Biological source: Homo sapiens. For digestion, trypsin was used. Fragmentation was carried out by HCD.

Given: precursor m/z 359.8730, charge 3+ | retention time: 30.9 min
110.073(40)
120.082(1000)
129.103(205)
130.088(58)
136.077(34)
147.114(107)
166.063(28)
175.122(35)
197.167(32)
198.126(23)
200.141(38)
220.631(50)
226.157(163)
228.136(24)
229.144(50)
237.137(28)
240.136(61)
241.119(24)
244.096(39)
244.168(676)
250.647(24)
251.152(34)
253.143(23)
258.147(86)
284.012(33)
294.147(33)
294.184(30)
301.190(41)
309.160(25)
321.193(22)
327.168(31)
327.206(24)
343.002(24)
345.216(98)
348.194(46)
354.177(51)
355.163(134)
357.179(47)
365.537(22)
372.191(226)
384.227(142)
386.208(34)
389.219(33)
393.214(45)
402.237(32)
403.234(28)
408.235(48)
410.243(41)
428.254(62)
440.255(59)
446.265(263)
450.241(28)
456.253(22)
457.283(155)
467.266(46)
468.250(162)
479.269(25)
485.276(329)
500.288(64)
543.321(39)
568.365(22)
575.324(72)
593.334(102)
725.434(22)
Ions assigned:
120.08 → imm F
129.10 → y1-H2O
130.09 → y1-NH3
147.11 → y1
200.14 → NI-CO internal
226.16 → y2-H2O
228.14 → NI internal
240.14 → b2-H2O
241.12 → b2-NH3
244.10 → EN internal
244.17 → y2
258.15 → b2
327.21 → y3-H2O
345.22 → y3
354.18 → b3-H2O
355.16 → b3-NH3
357.18 → ENI internal
372.19 → b3
428.25 → y4-H2O
446.27 → y4
457.28 → a4
467.27 → b4-H2O
468.25 → b4-NH3
485.28 → b4
575.32 → y5-H2O
593.33 → y5
Peptide: KENIFTTPK (prob. 0.99)
Theoretical neutral mass: 1076.5866 Da
Share of listed intensity explained: 75%
Bond coverage: 7 of 8
From protein: Alpha-N-acetylneuraminate alpha-2,8-sialyltransferase ST8SIA3 (ST8SIA3, O43173)
Precursor neutral mass: 1076.597 Da
Stretches of unproven order: K1-E2